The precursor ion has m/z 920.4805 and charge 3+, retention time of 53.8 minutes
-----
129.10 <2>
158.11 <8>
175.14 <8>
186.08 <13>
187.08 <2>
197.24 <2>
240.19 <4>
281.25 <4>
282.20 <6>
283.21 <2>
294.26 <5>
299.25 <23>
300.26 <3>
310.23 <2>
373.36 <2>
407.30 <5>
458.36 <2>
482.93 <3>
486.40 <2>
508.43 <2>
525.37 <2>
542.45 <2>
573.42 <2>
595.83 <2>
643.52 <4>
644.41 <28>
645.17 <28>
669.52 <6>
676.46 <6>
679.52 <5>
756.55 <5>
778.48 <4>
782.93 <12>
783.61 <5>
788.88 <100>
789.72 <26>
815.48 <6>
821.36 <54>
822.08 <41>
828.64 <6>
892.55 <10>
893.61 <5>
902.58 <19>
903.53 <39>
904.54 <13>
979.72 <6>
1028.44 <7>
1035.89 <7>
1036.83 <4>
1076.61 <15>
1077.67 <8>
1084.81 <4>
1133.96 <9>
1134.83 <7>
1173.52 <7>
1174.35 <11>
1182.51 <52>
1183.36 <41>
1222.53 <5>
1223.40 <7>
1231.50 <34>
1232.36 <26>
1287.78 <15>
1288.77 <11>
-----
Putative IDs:
  NALPPVLTTVNGQS(+79.97)PPEHSAPAKVVR - fairly confident, 95%
Mods: phosphorylation on S14; Elemental formula: C118H196N35O39P; Precursor error: +1.1 ppm; Cleavages seen: 8 of 25; From protein: La-related protein 1 (LARP1, Q6PKG0); Taxon: Homo sapiens; Measured neutral mass: 2758.420 Da; Residues whose order the peaks leave open: N1-A2, P5-V6, L7-E17, H18-A20, P21-K23
Explained peaks: 175.14 -> y1, 373.36 -> y3, 669.52 -> y6, 482.93 -> y9++, 1084.81 -> y20++, 1182.51 -> y22++, 788.88 -> y22+++, 1231.50 -> y23++, 821.36 -> y23+++, 186.08 -> b2, 299.25 -> b3, 1076.61 -> y10-NH3, 828.64 -> y16-H3PO4++, 1035.89 -> y20-H3PO4++, 281.25 -> b3-H2O, 282.20 -> b3-NH3, 778.48 -> a8, 158.11 -> a2 or y1-NH3, 644.41 -> y12++ or b13-H2O++, 782.93 -> y14-H2O++ or y22-H2O+++, 1133.96 -> y21++ or y22-H3PO4++, 1287.78 -> y12 or y24++, 1077.67 -> y10-NH3 isotope

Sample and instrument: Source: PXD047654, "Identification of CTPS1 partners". The sample originates from Homo sapiens. Sample details: strain: HEK293T; material: cells; extract: GFP-Trap immunoprecipitate, on-bead tryptic digest. Cleaved with trypsin. These are HCD spectra acquired on Orbitrap Fusion. Expect fragment mass errors of up to 0.5 m/z.